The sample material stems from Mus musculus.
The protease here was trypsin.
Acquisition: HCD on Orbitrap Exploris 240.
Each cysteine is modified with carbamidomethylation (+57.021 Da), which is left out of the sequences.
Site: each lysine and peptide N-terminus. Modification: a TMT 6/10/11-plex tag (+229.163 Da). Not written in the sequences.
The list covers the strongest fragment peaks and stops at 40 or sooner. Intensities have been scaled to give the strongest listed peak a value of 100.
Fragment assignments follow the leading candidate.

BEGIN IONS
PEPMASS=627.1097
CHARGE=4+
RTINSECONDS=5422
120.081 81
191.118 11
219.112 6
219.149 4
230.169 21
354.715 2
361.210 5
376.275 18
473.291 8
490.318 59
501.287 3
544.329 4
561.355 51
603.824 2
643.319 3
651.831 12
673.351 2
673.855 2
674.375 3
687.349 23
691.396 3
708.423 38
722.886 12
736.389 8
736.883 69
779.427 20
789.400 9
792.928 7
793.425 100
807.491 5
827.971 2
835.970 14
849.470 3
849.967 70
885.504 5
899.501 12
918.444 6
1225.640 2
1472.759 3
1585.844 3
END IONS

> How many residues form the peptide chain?
Length: 18 residues.

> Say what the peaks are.
793.425 = b12++, 120.081 = imm. F, 849.967 = b13++, 736.883 = b11++, 490.318 = y2, 561.355 = y3, 708.423 = y4, 687.349 = b10++, 230.169 = whole tag, 376.275 = y1, 899.501 = b14++, 651.831 = b9++, 191.118 = internal FA-CO, 789.400 = b5, 473.291 = y2-NH3, 219.112 = internal FA, 918.444 = b6, 361.210 = b1, 807.491 = y5, 544.329 = y3-NH3, 674.375 = b4, 691.396 = y4-NH3, 1585.844 = b12, 643.319 = b9-NH3++, 1472.759 = b11, 354.715 = y4++

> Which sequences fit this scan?
MLAEDELRDAVLLVFANK (0.99)

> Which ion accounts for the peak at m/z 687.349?
It is b10++ at m/z 687.349: the first 10 residues (MLAEDELRDA), charge 2+.

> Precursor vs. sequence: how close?
Theoretical m/z 627.1092; mass error +0.7 ppm.